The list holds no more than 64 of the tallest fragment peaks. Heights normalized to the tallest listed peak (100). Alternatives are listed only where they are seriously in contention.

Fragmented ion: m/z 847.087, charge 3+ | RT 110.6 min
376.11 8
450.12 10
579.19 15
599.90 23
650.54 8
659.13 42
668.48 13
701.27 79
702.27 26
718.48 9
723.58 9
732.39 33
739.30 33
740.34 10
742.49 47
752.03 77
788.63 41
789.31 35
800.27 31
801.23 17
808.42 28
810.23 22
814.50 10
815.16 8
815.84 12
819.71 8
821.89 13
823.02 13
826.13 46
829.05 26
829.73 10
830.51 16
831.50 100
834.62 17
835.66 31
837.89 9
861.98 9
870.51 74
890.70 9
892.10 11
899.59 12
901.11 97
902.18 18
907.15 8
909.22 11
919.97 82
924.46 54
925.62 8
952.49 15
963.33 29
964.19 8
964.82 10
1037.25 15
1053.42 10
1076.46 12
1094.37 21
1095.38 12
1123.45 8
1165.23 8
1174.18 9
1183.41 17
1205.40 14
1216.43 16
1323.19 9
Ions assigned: 450.12 = y3 +QM[+15.9949]R | 579.19 = y4 +E | 739.30 = y5 +C[+57.0215] | 810.23 = y6 +A | 924.46 = y7 +N | 1094.37 = y9 +GL | 899.59 = y15²⁺ | 742.49 = b5 | 952.49 = b7 +PI | 659.13 = b10²⁺ +TYT | 723.58 = b11²⁺ +Q | 752.03 = b12²⁺ +G | 808.42 = b13²⁺ +L | 901.11 = b15²⁺ +NA | 1183.41 = b19²⁺ | 650.54 = b10-H2O²⁺ | 892.10 = b15-H2O²⁺ | 1174.18 = b19-H2O²⁺ | 740.34 = y5 13C | 925.62 = y7 13C | 1095.38 = y9 13C
First choice: [+229.1629]-AAQLEPITYTQGLNAC[+57.0215]EQM[+15.9949]R
Match confidence: 99%
Runners-up: n/a
Mods: a TMT 6/10/11-plex tag on the N-terminus, carbamidomethylation on C16 and oxidation on M19 | Formula: C104[13C]4H176N29[15N]O36S2 | Monoisotopic mass: 2538.2409 Da | Intensity explained: 36% | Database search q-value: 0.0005 | Organism: Mus musculus

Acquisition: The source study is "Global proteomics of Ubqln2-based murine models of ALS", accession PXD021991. Species in the dataset: Homo sapiens and Mus musculus. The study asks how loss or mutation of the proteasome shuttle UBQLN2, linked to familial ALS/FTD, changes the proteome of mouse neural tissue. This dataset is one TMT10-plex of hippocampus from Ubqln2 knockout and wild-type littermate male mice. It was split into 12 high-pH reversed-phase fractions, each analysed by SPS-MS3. The sample: material: hippocampus; tmt channels: Ubqln2 knockout and wild type littermates mixed; method: TMT10-plex SPS-MS3, Orbitrap Fusion; fraction: 4. Proteins were subjected to digestion with trypsin. Which fragmentation method? CID. The fragment scans are low resolution (about ±0.5 m/z).